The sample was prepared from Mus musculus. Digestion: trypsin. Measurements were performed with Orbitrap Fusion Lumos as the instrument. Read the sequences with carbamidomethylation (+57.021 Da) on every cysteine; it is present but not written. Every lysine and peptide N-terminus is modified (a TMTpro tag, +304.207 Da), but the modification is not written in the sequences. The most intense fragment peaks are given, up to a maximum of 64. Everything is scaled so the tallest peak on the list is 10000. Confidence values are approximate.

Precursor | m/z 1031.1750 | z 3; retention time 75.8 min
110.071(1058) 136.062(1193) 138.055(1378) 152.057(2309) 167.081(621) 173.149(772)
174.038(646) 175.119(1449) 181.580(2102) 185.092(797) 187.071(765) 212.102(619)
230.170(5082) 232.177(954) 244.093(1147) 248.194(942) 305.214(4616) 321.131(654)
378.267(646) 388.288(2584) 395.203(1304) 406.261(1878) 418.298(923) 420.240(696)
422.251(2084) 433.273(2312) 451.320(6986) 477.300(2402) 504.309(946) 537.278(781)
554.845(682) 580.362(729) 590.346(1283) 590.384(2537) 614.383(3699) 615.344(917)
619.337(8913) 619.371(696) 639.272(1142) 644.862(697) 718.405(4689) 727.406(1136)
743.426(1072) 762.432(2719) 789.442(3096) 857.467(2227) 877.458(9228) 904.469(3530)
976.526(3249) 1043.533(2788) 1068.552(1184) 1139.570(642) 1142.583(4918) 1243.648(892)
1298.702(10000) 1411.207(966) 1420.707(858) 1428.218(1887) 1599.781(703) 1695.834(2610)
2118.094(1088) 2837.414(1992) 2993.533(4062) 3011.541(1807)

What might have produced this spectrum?
TALGDDVPRS(+79.97)PPEETVGENEYK
Confidence in the match: very high, 99%

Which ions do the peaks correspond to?
y1 (451.32); y2 (614.38); y3 (743.43); y4 (857.47); y6 (1043.53); y8 (1243.65); y12 (1695.83); b1 (406.26); b2 (477.30); b3 (590.38); b5 (762.43); b6 (877.46); b7 (976.53); b9^2 (615.34); b10-H3PO4 (1298.70); a1 (378.27); int(GE) (187.07); int(EN) (244.09); cleaved tag (305.21)

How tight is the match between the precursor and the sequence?
The deviation from the calculated m/z of 1031.1754 is -0.4 ppm.

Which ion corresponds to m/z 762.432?
The ion at m/z 762.432 is b5, corresponding to the first 5 residues (TALGD), charge 1+.

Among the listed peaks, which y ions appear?
y1, y2, y3, y4, y6, y8 and y12.